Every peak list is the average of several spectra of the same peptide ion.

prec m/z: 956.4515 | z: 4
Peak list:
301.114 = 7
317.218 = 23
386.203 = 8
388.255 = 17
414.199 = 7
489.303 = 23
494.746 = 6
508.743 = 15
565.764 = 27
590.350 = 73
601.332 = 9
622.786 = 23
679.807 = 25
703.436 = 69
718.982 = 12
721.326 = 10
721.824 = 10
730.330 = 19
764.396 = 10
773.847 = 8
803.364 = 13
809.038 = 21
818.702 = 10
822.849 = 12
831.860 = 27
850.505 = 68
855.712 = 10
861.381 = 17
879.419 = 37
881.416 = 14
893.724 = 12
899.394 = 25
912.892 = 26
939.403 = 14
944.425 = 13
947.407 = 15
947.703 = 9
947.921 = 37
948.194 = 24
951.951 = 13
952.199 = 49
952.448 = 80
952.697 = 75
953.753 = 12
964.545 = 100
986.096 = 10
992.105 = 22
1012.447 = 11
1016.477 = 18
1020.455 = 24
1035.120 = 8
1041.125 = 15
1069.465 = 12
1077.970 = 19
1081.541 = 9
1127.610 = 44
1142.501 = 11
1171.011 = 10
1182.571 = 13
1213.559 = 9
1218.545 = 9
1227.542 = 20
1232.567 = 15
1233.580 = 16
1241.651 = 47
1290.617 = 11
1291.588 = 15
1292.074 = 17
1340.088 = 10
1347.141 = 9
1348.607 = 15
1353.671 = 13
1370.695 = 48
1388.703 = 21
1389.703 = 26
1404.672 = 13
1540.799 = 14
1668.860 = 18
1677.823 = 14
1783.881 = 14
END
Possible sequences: {"KGNTSLYDHNDNTSDYSKNGAGIENYNFITTAGLK": 0.98}
Mods: none; Elemental formula: C164H248N46O60; Intensity explained: 63%; Bond coverage: 18 of 34
Fragment matches: y9 964.545, precursor-NH3⁴⁺ isotope 952.448, precursor-NH3⁴⁺ 2nd isotope 952.697, y6 590.350, y7 703.436, y8 850.505, precursor-NH3⁴⁺ 952.199, y12 1370.695, y11 1241.651, y10 1127.610, b8 879.419, b15²⁺ 831.860, b10²⁺ 565.764, b25³⁺ 899.394, y3 317.218, y5 489.303, b11-H2O 1227.542, b19²⁺ 1077.970, b9 1016.477, y16 1668.860, y4 388.255, b24³⁺ 861.381, b9²⁺ 508.743, y14 1540.799, precursor-H2O⁴⁺ 951.951, y12-NH3 1353.671, b19-NH3²⁺ 1069.465, b19³⁺ 718.982, b15-H2O²⁺ 822.849, b26³⁺ 953.753, b7 764.396, b13-H2O²⁺ 721.824, b25-NH3²⁺ 1340.088, b6 601.332, b23-NH3²⁺ 1218.545, y25²⁺ 1347.141, internal GIEN 414.199

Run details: The origin of the sample is Escherichia coli. The method of fragmentation was HCD.